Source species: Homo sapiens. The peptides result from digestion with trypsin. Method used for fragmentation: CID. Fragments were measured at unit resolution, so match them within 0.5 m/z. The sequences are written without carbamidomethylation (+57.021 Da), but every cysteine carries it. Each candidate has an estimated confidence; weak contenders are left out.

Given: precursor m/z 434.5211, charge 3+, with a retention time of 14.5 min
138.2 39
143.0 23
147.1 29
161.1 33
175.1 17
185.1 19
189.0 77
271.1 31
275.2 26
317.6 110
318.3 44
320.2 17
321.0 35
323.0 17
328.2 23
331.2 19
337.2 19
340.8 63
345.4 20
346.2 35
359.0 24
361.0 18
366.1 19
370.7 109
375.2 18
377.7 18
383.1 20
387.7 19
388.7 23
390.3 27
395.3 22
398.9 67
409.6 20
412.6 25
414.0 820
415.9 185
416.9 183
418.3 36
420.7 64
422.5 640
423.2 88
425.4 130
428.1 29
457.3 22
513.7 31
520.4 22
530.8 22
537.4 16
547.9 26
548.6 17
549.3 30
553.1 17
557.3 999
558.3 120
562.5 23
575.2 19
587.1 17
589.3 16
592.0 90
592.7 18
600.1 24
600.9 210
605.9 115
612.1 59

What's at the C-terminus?
Lysine, i.e. K.

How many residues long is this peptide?
11 residues long.

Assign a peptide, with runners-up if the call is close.
TSSNYDDDEKK
Confidence: 99%

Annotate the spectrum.
147.1 (y1+), 161.1 (a2+), 189.0 (b2+), 275.2 (y2+), 317.6 (y5++), 390.3 (b4+), 557.3 (y9++), 592.0 (y10-H2O++), 600.9 (y10++)

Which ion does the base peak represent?
The peak at m/z 557.3 is y9++: the last 9 residues (SNYDDDEKK), charge 2+.

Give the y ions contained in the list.
y1, y2, y5, y9 and y10.

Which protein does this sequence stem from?
DNA topoisomerase 2-alpha (TOP2A, P11388), residues 147 to 157; the same sequence is also encoded elsewhere (other genes: 1).

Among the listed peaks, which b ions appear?
b2 and b4.